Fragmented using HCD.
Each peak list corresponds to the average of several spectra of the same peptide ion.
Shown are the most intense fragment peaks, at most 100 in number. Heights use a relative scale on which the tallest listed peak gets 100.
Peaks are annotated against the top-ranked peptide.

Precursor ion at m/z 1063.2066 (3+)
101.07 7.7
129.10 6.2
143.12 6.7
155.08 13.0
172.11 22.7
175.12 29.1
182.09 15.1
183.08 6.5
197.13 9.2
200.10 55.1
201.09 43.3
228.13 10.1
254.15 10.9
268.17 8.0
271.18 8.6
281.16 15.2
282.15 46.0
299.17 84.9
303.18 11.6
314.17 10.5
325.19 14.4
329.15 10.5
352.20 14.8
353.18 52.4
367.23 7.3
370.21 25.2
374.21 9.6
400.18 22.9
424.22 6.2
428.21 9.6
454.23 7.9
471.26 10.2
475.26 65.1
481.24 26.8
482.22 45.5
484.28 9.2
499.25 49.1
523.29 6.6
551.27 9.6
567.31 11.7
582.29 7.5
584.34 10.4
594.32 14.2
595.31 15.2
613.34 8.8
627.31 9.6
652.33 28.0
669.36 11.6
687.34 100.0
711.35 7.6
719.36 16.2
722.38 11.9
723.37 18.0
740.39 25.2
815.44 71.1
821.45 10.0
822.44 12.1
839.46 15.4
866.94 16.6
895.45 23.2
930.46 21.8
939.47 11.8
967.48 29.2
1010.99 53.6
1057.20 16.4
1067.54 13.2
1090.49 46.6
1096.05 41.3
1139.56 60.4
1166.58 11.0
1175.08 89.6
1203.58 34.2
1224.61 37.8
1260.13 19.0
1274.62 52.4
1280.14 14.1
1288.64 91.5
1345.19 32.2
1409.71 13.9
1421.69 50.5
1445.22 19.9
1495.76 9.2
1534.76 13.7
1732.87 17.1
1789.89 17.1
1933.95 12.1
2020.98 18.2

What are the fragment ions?
175.12 = y(1) +R; 303.18 = y(2) +Q; 374.21 = y(3) +A; 475.26 = y(4) +T; 687.34 = y(6) +PD; 815.44 = y(7) +K; 930.46 = y(8) +D; 1090.49 = y(9) +C(cam); 1203.58 = y(10) +L; 1274.62 = y(11) +A; 1421.69 = y(12) +F; 711.35 = y(12)++; 1534.76 = y(13) +L; 1732.87 = y(15) +PT; 866.94 = y(15)++; 1789.89 = y(16) +G; 895.45 = y(16)++; 1933.95 = y(18) +GS; 967.48 = y(18)++; 2020.98 = y(19) +S; 1010.99 = y(19)++; 1067.54 = y(20)++ +I; 1096.05 = y(21)++ +G; 1139.56 = y(22)++ +S; 1175.08 = y(23)++ +A; 1224.61 = y(24)++ +V; 1260.13 = y(25)++ +A; 1288.64 = y(26)++ +G; 1345.19 = y(27)++ +I; 1409.71 = y(28)++ +E; 1445.22 = y(29)++ +A; 200.10 = b(2) +QA; 299.17 = b(3) +V; 370.21 = b(4) +A; 499.25 = b(5) +E; 669.36 = b(7) +IG; 740.39 = b(8) +A; 839.46 = b(9) +V; 1280.14 = y(26)-NH3++; 182.09 = b(2)-H2O; 183.08 = b(2)-NH3; 281.16 = b(3)-H2O; 282.15 = b(3)-NH3; 352.20 = b(4)-H2O; 353.18 = b(4)-NH3; 481.24 = b(5)-H2O; 482.22 = b(5)-NH3; 594.32 = b(6)-H2O; 595.31 = b(6)-NH3; 652.33 = b(7)-NH3; 722.38 = b(8)-H2O; 723.37 = b(8)-NH3; 821.45 = b(9)-H2O; 822.44 = b(9)-NH3; 101.07 = a(1); 172.11 = a(2); 271.18 = a(3); 471.26 = a(5); 1057.20 = precursor-H2O+++; 155.08 = GP internal; 201.09 = AE internal; 228.13 = GAV internal; 314.17 = AEI internal

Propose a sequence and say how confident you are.
QAVAEIGAVASGISGSGPTLFALC(cam)DKPDTAQR
Conf.: 99%
Lower-ranked matches: n/a

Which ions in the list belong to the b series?
b2, b3, b4, b5, b7, b8 and b9.

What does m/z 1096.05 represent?
The peak at m/z 1096.05 belongs to y(21)++, i.e. the last 21 residues (GISGSGPTLFALCDKPDTAQR), charge 2+.